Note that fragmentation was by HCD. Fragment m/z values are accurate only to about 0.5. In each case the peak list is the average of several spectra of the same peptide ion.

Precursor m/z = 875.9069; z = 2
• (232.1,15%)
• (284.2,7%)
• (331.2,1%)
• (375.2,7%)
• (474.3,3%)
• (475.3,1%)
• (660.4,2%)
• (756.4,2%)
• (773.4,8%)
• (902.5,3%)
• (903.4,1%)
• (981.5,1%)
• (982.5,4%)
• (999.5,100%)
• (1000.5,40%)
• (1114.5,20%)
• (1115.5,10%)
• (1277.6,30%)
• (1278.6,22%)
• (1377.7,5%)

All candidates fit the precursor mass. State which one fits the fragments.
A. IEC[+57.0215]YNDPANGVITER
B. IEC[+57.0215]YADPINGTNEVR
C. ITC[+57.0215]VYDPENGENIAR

The peptide is ITC[+57.0215]VYDPENGENIAR (C). Ion matches (b and y): 0 for A, 3 for B and 7 for C.

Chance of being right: 0.99
Assigned peaks: 773.4 y(7), 902.5 y(8), 999.5 y(9), 1114.5 y(10), 1277.6 y(11), 375.2 b(3), 474.3 b(4), 1278.6 b(11), 756.4 y(7)-NH3, 981.5 y(9)-H2O, 982.5 y(9)-NH3, 903.4 y(8) isotope, 1000.5 y(9) isotope, 1115.5 y(10) isotope